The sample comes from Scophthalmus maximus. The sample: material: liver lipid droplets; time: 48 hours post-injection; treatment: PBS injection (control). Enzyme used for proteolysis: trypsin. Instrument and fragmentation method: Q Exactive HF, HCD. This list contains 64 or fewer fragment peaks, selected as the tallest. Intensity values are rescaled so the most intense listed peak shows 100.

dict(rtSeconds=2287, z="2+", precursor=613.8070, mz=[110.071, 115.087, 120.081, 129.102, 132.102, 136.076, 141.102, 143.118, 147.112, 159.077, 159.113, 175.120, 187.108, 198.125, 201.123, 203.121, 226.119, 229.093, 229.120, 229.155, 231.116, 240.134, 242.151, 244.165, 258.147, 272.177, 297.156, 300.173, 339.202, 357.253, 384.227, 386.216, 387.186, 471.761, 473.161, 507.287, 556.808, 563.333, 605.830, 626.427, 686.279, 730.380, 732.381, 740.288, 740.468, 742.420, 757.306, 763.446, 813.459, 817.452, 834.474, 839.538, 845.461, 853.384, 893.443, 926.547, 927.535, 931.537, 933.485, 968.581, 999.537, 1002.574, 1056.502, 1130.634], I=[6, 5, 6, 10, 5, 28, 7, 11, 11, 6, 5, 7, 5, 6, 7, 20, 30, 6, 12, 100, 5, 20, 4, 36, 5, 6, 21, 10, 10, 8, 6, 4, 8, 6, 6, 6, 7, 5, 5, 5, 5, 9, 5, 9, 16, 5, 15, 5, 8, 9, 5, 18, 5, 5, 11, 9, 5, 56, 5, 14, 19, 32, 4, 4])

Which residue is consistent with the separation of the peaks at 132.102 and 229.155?
The residue mass of proline (P) is 97.053, which matches the gap of 97.053.

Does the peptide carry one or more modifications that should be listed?
Nope.

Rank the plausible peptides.
1. NNEDVNAIQPL (confident)

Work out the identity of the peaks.
- y2, 229.155
- b7, 757.306
- y3-18, 339.202
- b7-17, 740.288
- b4, 473.161
- b2, 229.093
- y1, 132.102
- b6, 686.279

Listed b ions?
b2, b4, b6 and b7.

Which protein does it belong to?
Uncharacterized protein (F2P81_011622, A0A6A4SWR1), residues 863 to 873; it is shared, with other genes numbering 2.

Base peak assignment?
Peak m/z 229.155 -> y2: the last 2 residues (PL), charge 1+.

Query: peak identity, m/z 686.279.
The ion b6 gives the peak at m/z 686.279; it corresponds to the first 6 residues (NNEDVN), charge 1+.